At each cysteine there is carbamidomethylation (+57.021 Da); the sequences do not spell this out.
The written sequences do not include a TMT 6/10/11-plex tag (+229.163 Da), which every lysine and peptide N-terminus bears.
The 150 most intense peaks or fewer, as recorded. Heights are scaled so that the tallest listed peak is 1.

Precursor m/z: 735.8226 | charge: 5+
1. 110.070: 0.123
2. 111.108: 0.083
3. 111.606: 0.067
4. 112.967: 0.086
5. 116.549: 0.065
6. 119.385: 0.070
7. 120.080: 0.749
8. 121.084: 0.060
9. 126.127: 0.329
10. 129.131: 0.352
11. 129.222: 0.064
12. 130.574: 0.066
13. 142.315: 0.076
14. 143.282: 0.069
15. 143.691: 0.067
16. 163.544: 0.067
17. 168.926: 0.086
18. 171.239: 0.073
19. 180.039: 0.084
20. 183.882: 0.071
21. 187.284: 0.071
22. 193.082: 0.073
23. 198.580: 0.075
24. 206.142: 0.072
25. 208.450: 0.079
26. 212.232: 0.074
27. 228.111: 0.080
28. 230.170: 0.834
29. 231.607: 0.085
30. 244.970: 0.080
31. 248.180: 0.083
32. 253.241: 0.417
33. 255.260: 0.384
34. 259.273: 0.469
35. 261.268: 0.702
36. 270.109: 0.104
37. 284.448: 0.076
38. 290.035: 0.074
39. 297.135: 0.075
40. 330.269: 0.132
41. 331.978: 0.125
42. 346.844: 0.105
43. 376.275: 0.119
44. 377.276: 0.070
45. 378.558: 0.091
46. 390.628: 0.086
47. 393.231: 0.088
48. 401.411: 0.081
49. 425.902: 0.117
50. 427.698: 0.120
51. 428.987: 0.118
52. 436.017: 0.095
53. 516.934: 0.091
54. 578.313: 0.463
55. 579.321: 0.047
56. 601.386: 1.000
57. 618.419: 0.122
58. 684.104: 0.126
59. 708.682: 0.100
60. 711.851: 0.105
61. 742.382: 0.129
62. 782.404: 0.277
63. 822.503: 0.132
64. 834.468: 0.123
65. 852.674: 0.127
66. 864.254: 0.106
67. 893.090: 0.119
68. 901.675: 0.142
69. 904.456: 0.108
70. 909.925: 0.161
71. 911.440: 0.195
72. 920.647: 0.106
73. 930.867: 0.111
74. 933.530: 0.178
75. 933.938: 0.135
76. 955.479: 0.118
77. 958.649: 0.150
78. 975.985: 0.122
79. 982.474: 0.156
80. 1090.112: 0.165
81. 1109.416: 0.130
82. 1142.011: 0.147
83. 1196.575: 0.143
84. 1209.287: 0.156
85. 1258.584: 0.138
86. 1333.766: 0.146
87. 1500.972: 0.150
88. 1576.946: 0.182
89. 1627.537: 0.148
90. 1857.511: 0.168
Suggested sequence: YANFGEAVDKPDGLAVFGFFIKPGAK
Match probability: 90%
Modified residues: only the fixed ones | Formula: C164[13C]16H272N34[15N]4O43 | Calculated monoisotopic mass: 3674.0684 Da | Matched intensity: 36% | Bonds covered: 9 of 25 | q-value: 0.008 | Observed mass: 3674.077 Da | Order not fixed by the main ion series: A2-N3, F4-G5, V8-D9, K10-I21, P23-A25
Fragment annotation: 120.080: imm(F), 121.084: imm(F) iso1, 126.127: reporter ion, 129.131: reporter ion, 230.170: intact tag, 270.109: internal PDG, 376.275: y1, 393.231: b1, 578.313: b3, 579.321: b3 iso1, 601.386: y4, 618.419: internal FIK, 782.404: b5, 911.440: b6, 958.649: y5, 982.474: b7, 1196.575: b9

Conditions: This one is from Mytilus galloprovincialis. The sample: run type: fraction series; material: gills; mixed conditions: control, solvent control (acetone) and TDCPP 10 µg/L at 7 and 28 days; extract: high pH reversed-phase peptide fraction; fraction: fraction 8. The digest was prepared with trypsin. The instrument used was LTQ Orbitrap Elite.